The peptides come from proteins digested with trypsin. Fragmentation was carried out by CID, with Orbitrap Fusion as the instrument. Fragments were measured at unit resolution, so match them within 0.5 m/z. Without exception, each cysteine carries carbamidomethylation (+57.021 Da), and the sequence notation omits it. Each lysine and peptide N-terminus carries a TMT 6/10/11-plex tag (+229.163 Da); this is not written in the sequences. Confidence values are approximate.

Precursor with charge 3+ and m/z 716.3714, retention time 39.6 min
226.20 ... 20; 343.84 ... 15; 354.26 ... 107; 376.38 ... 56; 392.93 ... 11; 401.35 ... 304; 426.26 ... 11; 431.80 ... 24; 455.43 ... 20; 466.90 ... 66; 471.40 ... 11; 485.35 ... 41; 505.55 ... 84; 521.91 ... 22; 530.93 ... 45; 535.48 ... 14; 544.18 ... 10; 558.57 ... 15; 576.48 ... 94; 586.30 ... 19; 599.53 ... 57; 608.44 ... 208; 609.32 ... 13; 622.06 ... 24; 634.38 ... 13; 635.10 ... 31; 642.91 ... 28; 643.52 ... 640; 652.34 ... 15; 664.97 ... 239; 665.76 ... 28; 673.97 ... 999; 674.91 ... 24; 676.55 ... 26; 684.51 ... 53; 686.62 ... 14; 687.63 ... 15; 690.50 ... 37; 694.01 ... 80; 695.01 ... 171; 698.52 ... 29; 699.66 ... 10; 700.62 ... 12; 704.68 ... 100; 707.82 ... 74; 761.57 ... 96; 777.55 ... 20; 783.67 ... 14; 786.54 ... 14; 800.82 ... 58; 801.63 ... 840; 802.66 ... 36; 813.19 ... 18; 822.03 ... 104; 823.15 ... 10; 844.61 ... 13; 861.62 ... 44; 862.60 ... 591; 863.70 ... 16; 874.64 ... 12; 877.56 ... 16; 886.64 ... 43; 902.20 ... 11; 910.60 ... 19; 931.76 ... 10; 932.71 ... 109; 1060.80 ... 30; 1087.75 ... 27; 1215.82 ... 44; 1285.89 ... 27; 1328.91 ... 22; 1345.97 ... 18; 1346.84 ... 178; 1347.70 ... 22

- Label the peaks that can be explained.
  376.38 y_1 +K
505.55 y_2 +E
704.68 y_4 +QA
801.63 y_5 +P
401.35 y_5^2
932.71 y_6 +M
466.90 y_6^2
1060.80 y_7 +Q
530.93 y_7^2
1285.89 y_9 +PQ
643.52 y_9^2
694.01 y_10^2 +T
690.50 b_4
761.57 b_5 +A
862.60 b_6 +T
1087.75 b_8 +PQ
1215.82 b_9 +Q
608.44 b_9^2
1346.84 b_10 +M
673.97 b_10^2
822.03 b_13^2 +PQA
886.64 b_14^2 +E
521.91 y_7-H2O^2
599.53 b_9-H2O^2
664.97 b_10-H2O^2
576.48 y_3 or b_3
802.66 y_5 M+1
863.70 b_6 M+1
1347.70 b_10 M+1

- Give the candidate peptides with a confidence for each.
  CSVNATPQQMPQAEK
How sure: almost certain, 99%

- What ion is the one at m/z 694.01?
  The peak at m/z 694.01 is assigned to y_10^2, which represents the last 10 residues (TPQQMPQAEK), charge 2+.

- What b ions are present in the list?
  b4, b5, b6, b8, b9, b10, b13 and b14.

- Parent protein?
  Presequence protease, mitochondrial (Pitrm1, Q8K411), residues 780 to 794.

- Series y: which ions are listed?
  y1, y2, y4, y5, y6, y7, y9 and y10.